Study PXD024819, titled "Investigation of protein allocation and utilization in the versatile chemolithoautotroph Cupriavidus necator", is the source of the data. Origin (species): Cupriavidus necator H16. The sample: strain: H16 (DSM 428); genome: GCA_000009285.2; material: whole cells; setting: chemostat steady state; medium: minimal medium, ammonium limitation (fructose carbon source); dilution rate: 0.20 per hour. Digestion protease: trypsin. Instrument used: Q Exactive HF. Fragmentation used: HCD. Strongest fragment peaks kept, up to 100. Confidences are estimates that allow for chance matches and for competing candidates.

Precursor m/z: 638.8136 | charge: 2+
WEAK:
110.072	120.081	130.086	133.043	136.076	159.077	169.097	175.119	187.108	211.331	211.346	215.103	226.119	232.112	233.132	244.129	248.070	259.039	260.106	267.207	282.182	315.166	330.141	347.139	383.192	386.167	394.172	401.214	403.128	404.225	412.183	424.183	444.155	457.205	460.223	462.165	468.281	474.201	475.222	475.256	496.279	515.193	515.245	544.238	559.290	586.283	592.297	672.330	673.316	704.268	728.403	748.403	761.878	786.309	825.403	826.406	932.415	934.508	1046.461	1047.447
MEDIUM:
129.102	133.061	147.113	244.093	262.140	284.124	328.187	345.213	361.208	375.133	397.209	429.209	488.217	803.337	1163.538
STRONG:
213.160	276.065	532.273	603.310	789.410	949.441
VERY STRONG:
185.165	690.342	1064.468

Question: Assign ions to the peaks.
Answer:
  185.165 a2
  1064.468 y10
  690.342 y7
  213.160 b2
  789.410 y8
  532.273 y5
  949.441 y9
  276.065 int. DC(cam)
  603.310 y6
  328.187 b3
  375.133 int. VDC(cam)
  262.140 y2
  488.217 b4
  129.102 y1-H2O
  1163.538 y11
  147.113 y1
  361.208 y3
  1047.447 y10-NH3
  133.043 C(cam) immonium
  248.070 int. DC(cam)-CO
  475.256 y4
  232.112 int. C(cam)V-CO
  347.139 int. C(cam)VS
  1046.461 y10-H2O
  215.103 int. VD
  330.141 int. SAGN
  187.108 int. VS
  673.316 y7-NH3
  260.106 int. C(cam)V
  130.086 y1-NH3
  462.165 int. DC(cam)VS
  159.077 int. SA
  460.223 a4
  586.283 y6-NH3
  475.222 y9++
  672.330 y7-H2O
  169.097 int. VS-H2O
  386.167 int. GNVD
  244.129 y2-H2O
  315.166 int. VSAG
  932.415 y9-NH3
  474.201 int. VDC(cam)V
  515.245 y5-NH3

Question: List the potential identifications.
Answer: LVDC(cam)VSAGNVDK
Probability correct: 99%
Not ruled out: none in contention

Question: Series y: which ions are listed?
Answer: y1, y2, y3, y4, y5, y6, y7, y8, y9, y10 and y11.

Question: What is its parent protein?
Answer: Putative NADH dehydrogenase/NAD(P)H nitroreductase H16_A1142 (nfnB1, Q0KCI8), residues 65 to 76.